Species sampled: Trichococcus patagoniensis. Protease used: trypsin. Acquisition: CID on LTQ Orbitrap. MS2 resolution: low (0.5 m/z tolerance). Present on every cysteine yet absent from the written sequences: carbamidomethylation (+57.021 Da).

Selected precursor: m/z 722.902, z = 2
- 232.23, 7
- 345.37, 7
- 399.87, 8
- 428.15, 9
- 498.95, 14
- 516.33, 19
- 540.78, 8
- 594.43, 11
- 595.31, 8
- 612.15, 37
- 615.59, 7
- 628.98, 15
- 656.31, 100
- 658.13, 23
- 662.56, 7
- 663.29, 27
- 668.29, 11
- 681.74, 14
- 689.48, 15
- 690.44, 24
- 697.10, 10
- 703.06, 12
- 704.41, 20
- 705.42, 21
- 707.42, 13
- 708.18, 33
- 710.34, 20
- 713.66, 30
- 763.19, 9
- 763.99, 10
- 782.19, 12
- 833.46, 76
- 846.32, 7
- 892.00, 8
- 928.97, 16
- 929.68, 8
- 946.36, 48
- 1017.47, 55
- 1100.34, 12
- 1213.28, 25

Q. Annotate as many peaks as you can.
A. y2 (232.23), b4 (428.15), b5 or y5-NH3 (498.95), y5 (516.33), b6 (612.15), y12(2+) (615.59), y6 (663.29), y7-NH3 (703.06), b7-H2O (707.42), b7-NH3 (708.18), prec-H2O(2+) (713.66), b8 (782.19), y8 (833.46), y9 (946.36), y10 (1017.47), b11 (1100.34), b12 or y12-NH3 (1213.28)

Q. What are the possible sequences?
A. LTNVALIGM[Oxidation]GNLGR
Probability: 99%

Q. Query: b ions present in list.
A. b4, b6, b8 and b11.